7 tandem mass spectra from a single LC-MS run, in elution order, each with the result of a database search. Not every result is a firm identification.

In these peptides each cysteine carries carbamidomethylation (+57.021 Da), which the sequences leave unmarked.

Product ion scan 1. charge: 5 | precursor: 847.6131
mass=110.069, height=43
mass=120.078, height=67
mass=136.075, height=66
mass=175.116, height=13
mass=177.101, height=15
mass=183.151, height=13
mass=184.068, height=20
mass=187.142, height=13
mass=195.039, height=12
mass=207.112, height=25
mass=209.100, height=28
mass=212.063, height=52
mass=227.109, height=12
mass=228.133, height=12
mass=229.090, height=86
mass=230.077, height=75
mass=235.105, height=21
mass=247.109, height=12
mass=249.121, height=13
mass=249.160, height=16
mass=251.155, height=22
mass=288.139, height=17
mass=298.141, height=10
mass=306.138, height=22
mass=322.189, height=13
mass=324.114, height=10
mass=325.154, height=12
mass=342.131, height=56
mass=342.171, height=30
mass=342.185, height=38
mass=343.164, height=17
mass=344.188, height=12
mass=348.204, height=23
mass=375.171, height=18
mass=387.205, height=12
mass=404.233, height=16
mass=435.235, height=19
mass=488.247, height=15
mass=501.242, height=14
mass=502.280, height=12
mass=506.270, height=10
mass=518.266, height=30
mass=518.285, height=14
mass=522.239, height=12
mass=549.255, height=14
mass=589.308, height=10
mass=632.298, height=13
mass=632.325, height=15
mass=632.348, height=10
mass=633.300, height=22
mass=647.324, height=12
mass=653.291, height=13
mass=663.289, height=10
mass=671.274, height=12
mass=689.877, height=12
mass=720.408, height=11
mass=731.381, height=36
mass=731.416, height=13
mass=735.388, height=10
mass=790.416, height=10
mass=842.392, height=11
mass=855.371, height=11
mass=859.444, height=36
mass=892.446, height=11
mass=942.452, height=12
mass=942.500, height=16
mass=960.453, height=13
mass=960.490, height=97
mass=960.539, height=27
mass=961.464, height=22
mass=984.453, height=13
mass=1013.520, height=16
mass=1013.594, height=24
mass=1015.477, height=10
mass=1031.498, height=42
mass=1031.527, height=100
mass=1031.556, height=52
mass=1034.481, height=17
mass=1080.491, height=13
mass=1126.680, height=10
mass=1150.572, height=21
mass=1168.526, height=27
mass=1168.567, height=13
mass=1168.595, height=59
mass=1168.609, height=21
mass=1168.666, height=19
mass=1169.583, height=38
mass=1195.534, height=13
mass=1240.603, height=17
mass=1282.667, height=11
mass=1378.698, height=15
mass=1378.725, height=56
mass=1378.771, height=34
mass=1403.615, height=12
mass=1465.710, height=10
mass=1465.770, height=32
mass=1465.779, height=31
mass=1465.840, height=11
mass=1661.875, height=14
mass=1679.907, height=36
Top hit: NNIYAVHENGTM[Oxidation]IHLAPEDNTGFTISPIHATQVNNQTR
ID confidence: 70%
Alternatives: DNIYAANENGTM[Oxidation]IHLAPEDYTGFTISPIHATQVNNQTR isolated at M+1 (prob. 20%)
Precursor neutral mass: 4233.029 Da
Peak identities (best match):
- 110.07: Imm-H
- 120.08: Imm-F
- 136.08: Imm-Y
- 175.12: y1
- 212.06: b2-17
- 228.13: internal-NI
- 229.09: b2
- 230.08: internal-DN
- 298.14: internal-APE
- 322.19: internal-HLA
- 325.15: b3-17
- 342.13: internal-PED
- 342.17: b3
- 348.20: internal-PIH
- 387.21: y3-17
- 435.24: internal-SPIH
- 501.24: y4-17
- 518.27: y4
- 632.33: y11-18^2
- 689.88: y12^2
- 731.38: y6
- 859.44: y7
- 942.50: y17^2
- 960.49: y8
- 1013.52: y9-18
- 1031.53: y9
- 1150.57: y10-18
- 1168.57: b32^3
- 1168.60: y10
- 1195.53: b11-18
- 1378.73: y12
- 1465.77: y13
- 1661.88: y15-18
- 1679.91: y15

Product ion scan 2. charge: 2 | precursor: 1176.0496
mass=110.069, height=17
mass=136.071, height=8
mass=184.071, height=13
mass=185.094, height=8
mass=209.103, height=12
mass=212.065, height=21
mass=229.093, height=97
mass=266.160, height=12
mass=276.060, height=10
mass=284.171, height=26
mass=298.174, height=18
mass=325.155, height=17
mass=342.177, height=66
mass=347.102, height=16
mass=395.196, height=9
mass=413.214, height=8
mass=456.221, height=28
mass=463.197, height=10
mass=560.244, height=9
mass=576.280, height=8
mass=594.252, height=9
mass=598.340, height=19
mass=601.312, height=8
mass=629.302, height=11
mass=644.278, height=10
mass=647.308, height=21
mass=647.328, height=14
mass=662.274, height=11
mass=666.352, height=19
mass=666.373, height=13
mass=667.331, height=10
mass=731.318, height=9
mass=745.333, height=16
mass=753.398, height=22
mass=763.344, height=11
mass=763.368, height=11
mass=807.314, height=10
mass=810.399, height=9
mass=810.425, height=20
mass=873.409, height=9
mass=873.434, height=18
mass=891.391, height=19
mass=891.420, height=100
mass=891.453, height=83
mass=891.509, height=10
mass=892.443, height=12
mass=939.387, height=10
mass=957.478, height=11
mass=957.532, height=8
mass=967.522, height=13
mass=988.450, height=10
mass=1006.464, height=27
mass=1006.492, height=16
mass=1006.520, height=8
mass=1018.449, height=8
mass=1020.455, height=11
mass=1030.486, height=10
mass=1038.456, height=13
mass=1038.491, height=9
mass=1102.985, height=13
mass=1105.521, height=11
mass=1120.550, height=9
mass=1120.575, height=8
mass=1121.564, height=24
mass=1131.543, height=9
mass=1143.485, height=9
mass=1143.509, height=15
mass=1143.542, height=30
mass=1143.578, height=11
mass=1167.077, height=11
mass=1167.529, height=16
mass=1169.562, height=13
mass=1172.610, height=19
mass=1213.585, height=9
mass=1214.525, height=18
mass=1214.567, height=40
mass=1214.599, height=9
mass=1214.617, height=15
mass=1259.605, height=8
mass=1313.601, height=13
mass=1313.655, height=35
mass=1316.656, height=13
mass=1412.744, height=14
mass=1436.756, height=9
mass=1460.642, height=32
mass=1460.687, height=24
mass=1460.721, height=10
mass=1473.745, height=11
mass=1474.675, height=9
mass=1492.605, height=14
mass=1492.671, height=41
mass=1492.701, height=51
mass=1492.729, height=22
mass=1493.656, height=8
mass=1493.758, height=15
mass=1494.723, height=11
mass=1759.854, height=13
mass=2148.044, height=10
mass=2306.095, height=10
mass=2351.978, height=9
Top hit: TTICDAYNVVAHDPFSFEHK
ID confidence: 99%
Theoretical neutral mass: 2350.0688 Da; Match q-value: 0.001; Precursor neutral mass: 2350.085 Da
Peak identities:
- 110.07: Imm-H
- 185.09: b2-18
- 266.16: y2-18
- 284.17: y2
- 298.17: b3-18
- 347.10: internal-CDA
- 395.20: y3-18
- 413.21: y3
- 629.30: y5-18
- 644.28: b6-18
- 647.31: y5
- 662.27: b6
- 745.33: internal-PFSFEH
- 873.43: y7-18
- 891.42: y7
- 939.39: b8
- 988.45: y8-18
- 1006.46: y8
- 1018.45: y17^2
- 1020.46: b9-18
- 1038.46: b9
- 1102.99: b19^2
- 1143.51: y9
- 1167.53: precursor-17^2
- 1214.57: y10
- 1460.64: b13

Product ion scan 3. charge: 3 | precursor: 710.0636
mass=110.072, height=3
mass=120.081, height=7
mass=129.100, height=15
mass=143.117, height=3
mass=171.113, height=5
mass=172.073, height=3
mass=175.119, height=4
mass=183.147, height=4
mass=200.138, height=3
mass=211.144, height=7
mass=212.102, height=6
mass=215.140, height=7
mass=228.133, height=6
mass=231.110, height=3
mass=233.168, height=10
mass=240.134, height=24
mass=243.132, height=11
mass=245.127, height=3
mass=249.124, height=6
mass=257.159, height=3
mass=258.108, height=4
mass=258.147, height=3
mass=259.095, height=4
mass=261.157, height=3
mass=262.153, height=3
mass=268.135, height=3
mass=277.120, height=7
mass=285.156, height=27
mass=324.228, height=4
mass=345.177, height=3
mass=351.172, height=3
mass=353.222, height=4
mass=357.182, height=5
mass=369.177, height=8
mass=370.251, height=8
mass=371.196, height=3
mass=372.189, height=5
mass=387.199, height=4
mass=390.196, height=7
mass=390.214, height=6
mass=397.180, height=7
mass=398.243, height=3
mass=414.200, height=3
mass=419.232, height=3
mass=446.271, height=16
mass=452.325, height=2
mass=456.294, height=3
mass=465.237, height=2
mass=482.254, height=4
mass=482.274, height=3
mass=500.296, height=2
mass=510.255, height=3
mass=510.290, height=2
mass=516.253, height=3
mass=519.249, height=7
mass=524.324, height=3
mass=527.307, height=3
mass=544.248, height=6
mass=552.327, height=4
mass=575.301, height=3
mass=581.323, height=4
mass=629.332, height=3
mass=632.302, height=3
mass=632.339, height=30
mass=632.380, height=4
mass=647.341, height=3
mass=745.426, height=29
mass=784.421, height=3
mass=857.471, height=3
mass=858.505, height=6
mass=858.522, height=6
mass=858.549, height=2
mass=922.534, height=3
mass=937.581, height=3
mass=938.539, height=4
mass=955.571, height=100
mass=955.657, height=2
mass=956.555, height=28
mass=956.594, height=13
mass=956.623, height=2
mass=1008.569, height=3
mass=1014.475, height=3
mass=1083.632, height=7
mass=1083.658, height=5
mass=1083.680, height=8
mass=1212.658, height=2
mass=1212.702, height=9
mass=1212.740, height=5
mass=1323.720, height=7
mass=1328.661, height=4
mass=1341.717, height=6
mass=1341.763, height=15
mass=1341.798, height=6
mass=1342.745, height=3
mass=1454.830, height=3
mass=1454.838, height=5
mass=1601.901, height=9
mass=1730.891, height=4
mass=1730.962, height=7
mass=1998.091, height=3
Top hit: LGNLEFIEEKPLLGEALSR
ID confidence: 60%
Alternatives: LGNLEFIEEKPLIGEALSR (prob. 35%)
Precursor neutral mass: 2127.169 Da
Peak identities (best match):
- 120.08: Imm-F
- 143.12: a2
- 171.11: b2
- 172.07: internal-GN
- 175.12: y1
- 211.14: internal-PL
- 240.13: internal-EK-18
- 245.13: y2-17
- 249.12: internal-EF-28
- 257.16: a3
- 258.11: internal-GEA
- 258.15: internal-EK
- 259.10: internal-EE
- 262.15: y2
- 268.14: b3-17
- 277.12: internal-EF
- 285.16: b3
- 324.23: internal-PLL
- 371.20: internal-LGEA
- 398.24: b4
- 414.20: internal-GNLE
- 446.27: y4
- 452.33: internal-KPLL
- 510.26: b5-17
- 519.25: internal-EFIE
- 632.34: y6
- 745.43: y7
- 857.47: y15-17^2
- 858.51: y8
- 922.53: y16^2
- 938.54: y9-17
- 955.57: y9
- 1083.66: y10
- 1212.70: y11
- 1323.72: y12-18
- 1341.76: y12
- 1454.83: y13
- 1601.90: y14
- 1730.96: y15
- 1998.09: y18-17

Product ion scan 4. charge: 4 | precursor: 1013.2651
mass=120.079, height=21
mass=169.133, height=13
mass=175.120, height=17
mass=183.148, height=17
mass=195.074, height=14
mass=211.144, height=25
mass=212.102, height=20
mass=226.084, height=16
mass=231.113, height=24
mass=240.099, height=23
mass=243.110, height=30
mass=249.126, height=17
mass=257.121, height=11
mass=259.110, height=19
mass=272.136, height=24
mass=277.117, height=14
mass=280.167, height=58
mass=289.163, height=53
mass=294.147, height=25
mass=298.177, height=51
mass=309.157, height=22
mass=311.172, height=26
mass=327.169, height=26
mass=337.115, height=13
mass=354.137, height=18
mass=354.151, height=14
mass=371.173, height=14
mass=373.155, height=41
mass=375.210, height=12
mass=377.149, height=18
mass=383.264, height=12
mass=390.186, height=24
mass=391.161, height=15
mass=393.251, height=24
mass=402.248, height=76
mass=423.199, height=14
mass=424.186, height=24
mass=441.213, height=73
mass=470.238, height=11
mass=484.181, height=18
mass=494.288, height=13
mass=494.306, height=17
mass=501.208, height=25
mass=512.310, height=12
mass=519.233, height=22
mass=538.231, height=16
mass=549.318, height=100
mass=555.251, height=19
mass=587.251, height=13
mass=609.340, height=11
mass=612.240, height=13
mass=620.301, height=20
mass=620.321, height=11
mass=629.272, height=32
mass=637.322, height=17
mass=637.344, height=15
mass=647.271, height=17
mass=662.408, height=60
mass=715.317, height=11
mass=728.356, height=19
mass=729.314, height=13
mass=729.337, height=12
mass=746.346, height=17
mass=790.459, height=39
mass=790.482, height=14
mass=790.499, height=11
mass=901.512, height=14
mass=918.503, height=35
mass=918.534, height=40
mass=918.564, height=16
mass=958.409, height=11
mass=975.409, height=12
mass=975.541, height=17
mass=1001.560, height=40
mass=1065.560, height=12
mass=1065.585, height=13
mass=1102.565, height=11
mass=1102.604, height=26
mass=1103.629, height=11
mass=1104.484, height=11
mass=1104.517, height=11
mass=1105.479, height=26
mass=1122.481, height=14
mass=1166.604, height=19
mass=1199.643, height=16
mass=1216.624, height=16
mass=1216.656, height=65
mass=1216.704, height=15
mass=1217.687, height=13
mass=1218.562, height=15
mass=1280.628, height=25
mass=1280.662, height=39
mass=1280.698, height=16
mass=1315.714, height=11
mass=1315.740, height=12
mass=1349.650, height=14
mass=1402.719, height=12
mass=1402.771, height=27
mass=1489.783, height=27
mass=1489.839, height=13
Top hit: EFNQQVDNFLNPTQNPVPLSITSSVNTM[Oxidation]QQLFLNR
ID confidence: 90%
Theoretical neutral mass: 4048.9953 Da; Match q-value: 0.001; Precursor neutral mass: 4049.031 Da
Peak identities:
- 120.08: Imm-F
- 175.12: y1
- 249.13: a2
- 259.11: b2-18
- 272.14: y2-17
- 277.12: b2
- 280.17: internal-PLS-18
- 289.16: y2
- 298.18: internal-PLS
- 309.16: internal-PTQ-18
- 311.17: internal-NPV
- 327.17: internal-PTQ
- 373.16: b3-18
- 377.15: internal-DNF
- 391.16: b3
- 402.25: y3
- 441.21: internal-NPTQ
- 470.24: internal-NQQV
- 501.21: b4-18
- 512.31: internal-PLSIT
- 549.32: y4
- 629.27: b5-18
- 647.27: b5
- 662.41: y5
- 729.31: b6-17
- 746.35: b6
- 790.46: y6
- 918.50: y7
- 958.41: b8-17
- 975.41: b8
- 1065.56: y8
- 1102.60: y9-64
- 1104.48: b9-18
- 1105.48: b9-17
- 1122.48: b9
- 1166.60: y9
- 1218.56: b10-17
- 1280.63: y10
- 1315.71: y11-64
- 1489.78: y13-64

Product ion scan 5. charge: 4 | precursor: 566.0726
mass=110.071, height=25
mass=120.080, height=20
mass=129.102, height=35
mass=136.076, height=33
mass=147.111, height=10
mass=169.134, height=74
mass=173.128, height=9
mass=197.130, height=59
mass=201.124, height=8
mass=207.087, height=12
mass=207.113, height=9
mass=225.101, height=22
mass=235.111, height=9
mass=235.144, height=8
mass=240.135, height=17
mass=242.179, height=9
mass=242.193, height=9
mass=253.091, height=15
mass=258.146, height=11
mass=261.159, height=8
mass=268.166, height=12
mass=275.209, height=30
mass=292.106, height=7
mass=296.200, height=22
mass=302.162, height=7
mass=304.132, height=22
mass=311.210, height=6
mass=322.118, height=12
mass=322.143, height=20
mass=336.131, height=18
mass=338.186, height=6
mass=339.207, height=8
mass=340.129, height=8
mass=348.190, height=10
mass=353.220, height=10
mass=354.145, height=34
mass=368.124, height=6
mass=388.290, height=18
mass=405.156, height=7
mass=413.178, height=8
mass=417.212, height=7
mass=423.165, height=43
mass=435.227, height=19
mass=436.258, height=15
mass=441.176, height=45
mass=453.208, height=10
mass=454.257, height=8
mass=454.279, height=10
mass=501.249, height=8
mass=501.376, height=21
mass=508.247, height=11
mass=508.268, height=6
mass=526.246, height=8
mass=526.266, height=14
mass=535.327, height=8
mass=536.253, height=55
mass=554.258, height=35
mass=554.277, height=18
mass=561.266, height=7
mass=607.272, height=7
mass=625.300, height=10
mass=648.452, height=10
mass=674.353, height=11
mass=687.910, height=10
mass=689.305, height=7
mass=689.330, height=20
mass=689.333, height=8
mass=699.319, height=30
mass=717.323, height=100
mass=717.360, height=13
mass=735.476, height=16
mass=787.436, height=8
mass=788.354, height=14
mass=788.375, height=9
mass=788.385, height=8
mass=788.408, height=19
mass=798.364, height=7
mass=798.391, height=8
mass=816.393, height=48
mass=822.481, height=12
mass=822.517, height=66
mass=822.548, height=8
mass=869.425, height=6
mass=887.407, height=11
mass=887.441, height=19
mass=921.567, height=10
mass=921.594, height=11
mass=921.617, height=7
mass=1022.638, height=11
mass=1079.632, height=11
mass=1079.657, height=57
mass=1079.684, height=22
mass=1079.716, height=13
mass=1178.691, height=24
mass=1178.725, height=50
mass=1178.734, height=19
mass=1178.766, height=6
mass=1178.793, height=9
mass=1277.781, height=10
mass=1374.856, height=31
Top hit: TDHSLYVAPVVGTVSSFLLKK
ID confidence: 99%
Theoretical neutral mass: 2260.2467 Da; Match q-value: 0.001; Precursor neutral mass: 2260.261 Da
Peak identities:
- 110.07: Imm-H
- 120.08: Imm-F
- 129.10: y1-18
- 136.08: Imm-Y
- 147.11: y1
- 169.13: internal-PV-28
- 173.13: internal-SL-28
- 197.13: internal-PV
- 201.12: internal-SL
- 207.09: internal-HS-18
- 225.10: internal-HS
- 240.14: internal-VGT-18
- 258.15: internal-VGT
- 261.16: internal-FL
- 268.17: internal-VAP
- 275.21: y2
- 296.20: internal-PVV
- 304.13: internal-SSF-18
- 322.12: internal-DHS-18
- 322.14: internal-SSF
- 336.13: b3-18
- 338.19: internal-HSL
- 340.13: internal-DHS
- 353.22: internal-PVVG
- 354.15: b3
- 388.29: y3
- 413.18: a4
- 423.17: b4-18
- 435.23: internal-SSFL
- 441.18: b4
- 453.21: internal-DHSL
- 501.25: internal-HSLY
- 501.38: y4
- 526.27: a5
- 536.25: b5-18
- 554.26: b5
- 648.45: y5
- 687.91: y13^2
- 689.33: a6
- 699.32: b6-18
- 717.32: b6
- 735.48: y6
- 798.39: b7-18
- 816.39: b7
- 822.52: y7
- 869.43: b8-18
- 887.44: b8
- 921.57: y8
- 1022.64: y9
- 1079.66: y10
- 1178.73: y11
- 1277.78: y12
- 1374.86: y13

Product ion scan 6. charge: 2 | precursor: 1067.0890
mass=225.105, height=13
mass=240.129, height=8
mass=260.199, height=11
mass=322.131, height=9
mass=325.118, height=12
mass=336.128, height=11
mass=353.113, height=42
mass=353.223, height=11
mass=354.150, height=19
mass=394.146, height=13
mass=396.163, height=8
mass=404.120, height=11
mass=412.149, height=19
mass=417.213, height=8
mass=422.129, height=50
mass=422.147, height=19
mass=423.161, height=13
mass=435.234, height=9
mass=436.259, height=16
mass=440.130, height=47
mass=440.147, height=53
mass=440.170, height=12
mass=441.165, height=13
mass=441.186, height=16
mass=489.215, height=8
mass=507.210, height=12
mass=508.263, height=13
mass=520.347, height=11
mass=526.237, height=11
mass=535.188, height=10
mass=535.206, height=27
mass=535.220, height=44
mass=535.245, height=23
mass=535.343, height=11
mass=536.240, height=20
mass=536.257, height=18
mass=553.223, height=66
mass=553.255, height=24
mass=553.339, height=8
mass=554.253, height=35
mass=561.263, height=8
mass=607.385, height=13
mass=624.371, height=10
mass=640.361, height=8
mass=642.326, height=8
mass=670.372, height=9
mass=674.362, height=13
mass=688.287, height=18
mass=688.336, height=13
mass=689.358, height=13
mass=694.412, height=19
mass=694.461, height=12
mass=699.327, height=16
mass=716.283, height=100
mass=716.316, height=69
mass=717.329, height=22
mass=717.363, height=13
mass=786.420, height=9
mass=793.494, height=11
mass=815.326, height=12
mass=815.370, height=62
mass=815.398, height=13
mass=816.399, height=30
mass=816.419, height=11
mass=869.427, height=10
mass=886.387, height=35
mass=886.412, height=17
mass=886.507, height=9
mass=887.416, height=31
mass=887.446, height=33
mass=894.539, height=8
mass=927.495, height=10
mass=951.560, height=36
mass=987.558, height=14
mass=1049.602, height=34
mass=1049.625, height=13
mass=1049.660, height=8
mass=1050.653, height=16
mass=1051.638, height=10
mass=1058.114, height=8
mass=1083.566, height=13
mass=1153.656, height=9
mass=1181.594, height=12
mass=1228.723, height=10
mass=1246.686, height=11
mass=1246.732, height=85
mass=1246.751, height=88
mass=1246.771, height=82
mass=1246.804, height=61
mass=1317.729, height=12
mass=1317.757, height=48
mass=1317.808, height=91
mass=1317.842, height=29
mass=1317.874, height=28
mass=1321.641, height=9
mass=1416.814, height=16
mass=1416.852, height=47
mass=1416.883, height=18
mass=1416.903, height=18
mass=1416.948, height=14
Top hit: TDHSLYVAPVVGTVSSFLLK
ID confidence: 99%
Theoretical neutral mass: 2132.1518 Da; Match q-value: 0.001; Precursor neutral mass: 2132.163 Da
Peak identities:
- 260.20: y2
- 336.13: b3-18
- 353.22: internal-PVVG
- 423.16: b4-18
- 441.17: b4
- 520.35: y4
- 536.24: b5-18
- 553.34: internal-PVVGTV
- 554.25: b5
- 607.39: y5
- 694.41: y6
- 717.33: b6
- 793.49: y7
- 816.40: b7
- 869.43: b8-18
- 887.42: b8
- 894.54: y8
- 951.56: y9
- 1083.57: b10
- 1228.72: y12-18
- 1246.73: y12
- 1317.76: y13
- 1416.85: y14

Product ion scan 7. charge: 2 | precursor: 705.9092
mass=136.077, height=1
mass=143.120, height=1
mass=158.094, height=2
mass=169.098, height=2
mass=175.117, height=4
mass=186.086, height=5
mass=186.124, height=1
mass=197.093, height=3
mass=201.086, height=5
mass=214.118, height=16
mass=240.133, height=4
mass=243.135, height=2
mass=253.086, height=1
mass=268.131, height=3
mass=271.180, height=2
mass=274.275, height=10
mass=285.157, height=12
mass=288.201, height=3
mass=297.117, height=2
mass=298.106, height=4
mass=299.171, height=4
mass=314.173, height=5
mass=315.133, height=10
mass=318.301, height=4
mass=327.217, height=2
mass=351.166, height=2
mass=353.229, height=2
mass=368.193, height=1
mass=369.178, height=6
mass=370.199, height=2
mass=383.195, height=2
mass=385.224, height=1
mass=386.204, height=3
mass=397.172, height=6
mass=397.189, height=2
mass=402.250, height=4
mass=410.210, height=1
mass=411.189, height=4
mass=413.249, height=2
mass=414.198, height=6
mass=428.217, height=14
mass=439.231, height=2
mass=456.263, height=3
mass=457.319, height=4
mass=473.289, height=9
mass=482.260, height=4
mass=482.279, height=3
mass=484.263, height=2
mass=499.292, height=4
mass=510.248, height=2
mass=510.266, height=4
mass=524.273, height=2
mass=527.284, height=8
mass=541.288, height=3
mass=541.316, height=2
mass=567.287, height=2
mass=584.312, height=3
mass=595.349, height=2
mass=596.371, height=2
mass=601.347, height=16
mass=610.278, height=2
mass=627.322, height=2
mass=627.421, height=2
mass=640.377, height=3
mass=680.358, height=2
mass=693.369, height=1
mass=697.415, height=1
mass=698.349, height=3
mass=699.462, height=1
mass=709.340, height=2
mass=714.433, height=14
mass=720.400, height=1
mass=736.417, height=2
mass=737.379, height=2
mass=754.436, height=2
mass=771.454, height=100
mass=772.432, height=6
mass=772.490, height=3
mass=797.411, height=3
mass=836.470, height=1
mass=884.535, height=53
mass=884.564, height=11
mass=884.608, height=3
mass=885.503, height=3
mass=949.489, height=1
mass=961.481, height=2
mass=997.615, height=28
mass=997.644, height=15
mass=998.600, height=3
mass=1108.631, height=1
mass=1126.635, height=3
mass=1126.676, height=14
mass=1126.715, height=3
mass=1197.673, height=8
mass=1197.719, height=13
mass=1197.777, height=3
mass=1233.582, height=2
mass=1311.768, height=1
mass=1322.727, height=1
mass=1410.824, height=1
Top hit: VNAELIGLQANIR
ID confidence: 99%
Theoretical neutral mass: 1409.7991 Da; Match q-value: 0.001; Precursor neutral mass: 1409.804 Da
Peak identities:
- 158.09: y1-17
- 175.12: y1
- 186.09: internal-NA
- 186.12: a2
- 197.09: b2-17
- 201.09: internal-AE
- 214.12: b2
- 243.14: internal-EL
- 268.13: b3-17
- 271.18: y2-17
- 285.16: b3
- 288.20: y2
- 299.17: internal-GLQ
- 314.17: internal-AEL
- 315.13: internal-NAE
- 385.22: y3-17
- 386.20: a4
- 397.17: b4-17
- 402.25: y3
- 414.20: b4
- 428.22: internal-NAEL
- 456.26: y4-17
- 473.29: y4
- 499.29: a5
- 510.25: b5-17
- 527.28: b5
- 584.31: y5-17
- 601.35: y5
- 640.38: b6
- 680.36: b7-17
- 714.43: y6
- 771.45: y7
- 884.54: y8
- 997.62: y9
- 1108.63: y10-18
- 1126.68: y10
- 1197.67: y11

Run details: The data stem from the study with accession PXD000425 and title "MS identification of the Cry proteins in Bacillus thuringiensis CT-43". Sample origin: Bacillus thuringiensis. Conditions of this sample: strain: CT-43. Enzymatic digestion was performed using trypsin.